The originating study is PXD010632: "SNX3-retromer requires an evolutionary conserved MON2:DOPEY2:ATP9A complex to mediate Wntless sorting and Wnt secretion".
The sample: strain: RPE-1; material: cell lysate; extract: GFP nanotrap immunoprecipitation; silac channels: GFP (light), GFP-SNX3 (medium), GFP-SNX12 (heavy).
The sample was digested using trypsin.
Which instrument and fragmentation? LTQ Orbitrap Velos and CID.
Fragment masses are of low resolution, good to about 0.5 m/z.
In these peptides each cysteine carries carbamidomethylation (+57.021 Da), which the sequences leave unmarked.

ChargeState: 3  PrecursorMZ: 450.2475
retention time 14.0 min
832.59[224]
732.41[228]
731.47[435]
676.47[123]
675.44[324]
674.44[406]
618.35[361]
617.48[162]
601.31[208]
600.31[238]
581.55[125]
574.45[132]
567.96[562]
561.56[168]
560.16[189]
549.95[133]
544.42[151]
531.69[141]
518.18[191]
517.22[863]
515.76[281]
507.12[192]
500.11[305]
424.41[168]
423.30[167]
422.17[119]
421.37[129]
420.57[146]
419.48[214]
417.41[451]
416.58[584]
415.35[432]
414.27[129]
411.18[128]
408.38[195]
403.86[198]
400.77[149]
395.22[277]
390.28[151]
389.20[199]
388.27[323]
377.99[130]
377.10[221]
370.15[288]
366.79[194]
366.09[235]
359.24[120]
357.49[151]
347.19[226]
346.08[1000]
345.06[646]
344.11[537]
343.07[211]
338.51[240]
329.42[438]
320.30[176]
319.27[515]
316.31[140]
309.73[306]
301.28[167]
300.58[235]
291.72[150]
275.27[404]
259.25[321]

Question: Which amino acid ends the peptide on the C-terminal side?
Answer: K, that is, lysine.

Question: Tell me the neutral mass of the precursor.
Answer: Using (m/z − 1.00728) × 3, the mass is 1347.721 Da.

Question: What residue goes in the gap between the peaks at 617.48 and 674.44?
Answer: The observed gap, 56.96, agrees with the residue mass of glycine (G), 57.02.

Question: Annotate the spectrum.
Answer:
* 259.25 = b4²⁺
* 275.27 = b2
* 319.27 = y3
* 388.27 = b3
* 395.22 = b8²⁺
* 515.76 = b10²⁺
* 517.22 = b4
* 518.18 = b4 13C
* 617.48 = y6
* 618.35 = b5
* 674.44 = y7
* 731.47 = y8
* 832.59 = y9

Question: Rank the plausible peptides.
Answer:
1) HHIETGGGQLPAK[Label:2H(4)] [very strong]

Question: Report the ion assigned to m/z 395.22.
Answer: For m/z 395.22, the assignment is b8²⁺: the first 8 residues (HHIETGGG), charge 2+.